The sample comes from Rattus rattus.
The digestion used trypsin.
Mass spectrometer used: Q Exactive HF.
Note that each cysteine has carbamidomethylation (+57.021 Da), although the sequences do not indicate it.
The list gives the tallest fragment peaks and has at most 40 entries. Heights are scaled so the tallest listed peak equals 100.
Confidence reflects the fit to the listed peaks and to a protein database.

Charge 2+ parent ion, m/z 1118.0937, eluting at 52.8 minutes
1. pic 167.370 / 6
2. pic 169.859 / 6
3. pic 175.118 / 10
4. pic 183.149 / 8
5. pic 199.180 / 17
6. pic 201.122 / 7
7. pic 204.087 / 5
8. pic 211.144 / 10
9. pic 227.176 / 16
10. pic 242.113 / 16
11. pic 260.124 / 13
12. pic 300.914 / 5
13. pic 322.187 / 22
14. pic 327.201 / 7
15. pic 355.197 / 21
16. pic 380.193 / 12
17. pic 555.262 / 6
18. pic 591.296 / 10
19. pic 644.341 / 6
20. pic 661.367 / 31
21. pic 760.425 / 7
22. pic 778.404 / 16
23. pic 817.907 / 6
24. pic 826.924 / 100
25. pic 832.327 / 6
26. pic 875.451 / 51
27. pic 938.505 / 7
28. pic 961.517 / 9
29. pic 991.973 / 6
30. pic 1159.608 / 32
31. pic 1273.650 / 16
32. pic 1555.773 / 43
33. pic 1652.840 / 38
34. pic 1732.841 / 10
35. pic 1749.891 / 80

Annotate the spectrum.
826.924 (y15^2), 1749.891 (y16), 875.451 (y16^2), 1555.773 (y14), 1652.840 (y15), 1159.608 (y10), 661.367 (y5), 322.187 (y2), 199.180 (a2), 1273.650 (y11), 778.404 (y14^2), 242.113 (internal-SAT-H2O), 227.176 (b2), 260.124 (internal-SAT), 380.193 (internal-PPGQ), 211.144 (internal-PL), 175.118 (y1), 961.517 (y8), 183.149 (internal-PL-CO), 201.122 (internal-LS), 644.341 (y5-NH3)

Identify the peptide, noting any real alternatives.
LLSATPPPGQNPTSNVPLEFR
Confidence in the match: very strong, 99%

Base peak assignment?
The ion at m/z 826.924 is y15^2, corresponding to the last 15 residues (PPGQNPTSNVPLEFR), charge 2+.

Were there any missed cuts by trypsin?
None.